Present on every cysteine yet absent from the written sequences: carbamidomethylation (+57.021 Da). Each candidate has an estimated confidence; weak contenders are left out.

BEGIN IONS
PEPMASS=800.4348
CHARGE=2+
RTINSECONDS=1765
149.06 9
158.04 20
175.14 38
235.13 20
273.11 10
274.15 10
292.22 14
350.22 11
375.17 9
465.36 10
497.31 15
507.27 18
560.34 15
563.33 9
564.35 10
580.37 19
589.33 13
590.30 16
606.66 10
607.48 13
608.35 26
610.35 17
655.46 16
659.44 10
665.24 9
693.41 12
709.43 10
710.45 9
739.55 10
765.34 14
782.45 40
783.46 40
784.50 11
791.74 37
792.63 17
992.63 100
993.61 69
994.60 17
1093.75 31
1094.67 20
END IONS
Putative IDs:
1) SQGPHTPWVLGHKR, probability 99%
Mods: none | Theoretical neutral mass: 1598.8430 Da | Mass error: +7.5 ppm | Share of listed intensity explained: 55% | Backbone bonds with an ion: 7 of 13 | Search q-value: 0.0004 | Measured neutral mass: 1598.855 Da
Peak identities: 175.14 y1, 497.31 y4, 610.35 y5, 709.43 y6, 992.63 y8, 1093.75 y9, 273.11 b3, 507.27 b5, 608.35 b6, 158.04 y1-NH3, 590.30 b6-H2O, 580.37 a6, 791.74 precursor-H2O++, 993.61 y8 isotope, 1094.67 y9 isotope

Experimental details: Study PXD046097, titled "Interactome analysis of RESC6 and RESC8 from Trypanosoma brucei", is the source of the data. In terms of species, the sample is from Trypanosoma brucei. The study asks how the organizer protein RESC14 shapes protein interactions within the RNA editing substrate binding complex in Trypanosoma brucei mitochondria. RESC6 and RESC8 were TurboID-tagged in a RESC14 RNAi background, biotinylated mitochondrial proteins were pulled down with streptavidin, and the parental 29-13 cells served as the negative control. The protease used was trypsin. The instrument was Orbitrap Fusion Lumos, and the fragmentation method was HCD. Low-resolution MS/MS; allow 0.5 m/z on fragment masses.